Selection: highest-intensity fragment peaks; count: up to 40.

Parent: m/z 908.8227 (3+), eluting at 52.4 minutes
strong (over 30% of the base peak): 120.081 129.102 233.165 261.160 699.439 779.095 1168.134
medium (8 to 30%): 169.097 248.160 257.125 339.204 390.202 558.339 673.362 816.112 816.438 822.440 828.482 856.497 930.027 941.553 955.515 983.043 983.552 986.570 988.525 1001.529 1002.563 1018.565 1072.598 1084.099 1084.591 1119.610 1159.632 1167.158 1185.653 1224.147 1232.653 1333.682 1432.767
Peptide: FLEPAMAYLKKVC(pam)SMLEPLQITK
Estimated confidence: 75%
Marked peaks: 248.16 (y2); 699.44 (y6); 828.48 (y7); 941.55 (y8); 1072.60 (y9); 1159.63 (y10); 1333.68 (y11); 1432.77 (y12); 983.04 (y16^2+); 1018.57 (y17^2+); 1084.10 (y18^2+); 1119.61 (y19^2+); 1168.13 (y20^2+); 779.10 (y20^3+); 1232.65 (y21^2+); 261.16 (b2); 390.20 (b3); 129.10 (y1-H2O); 1224.15 (y21-NH3^2+); 233.17 (a2); 169.10 (int PA); 339.20 (int PLQ); 120.08 (imm F); 983.55 (y16^2+ isotope); 1084.59 (y18^2+ isotope)

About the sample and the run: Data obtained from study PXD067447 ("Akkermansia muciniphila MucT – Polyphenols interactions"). The sample material stems from Akkermansia muciniphila ATCC BAA-835. Recorded for this sample: strain: MucT (ATCC BAA-835); material: cells; medium: basal medium; treatment: vehicle control; time: 21 h. Protein cleavage by trypsin. How were the spectra acquired? On Orbitrap Exploris 480, using HCD.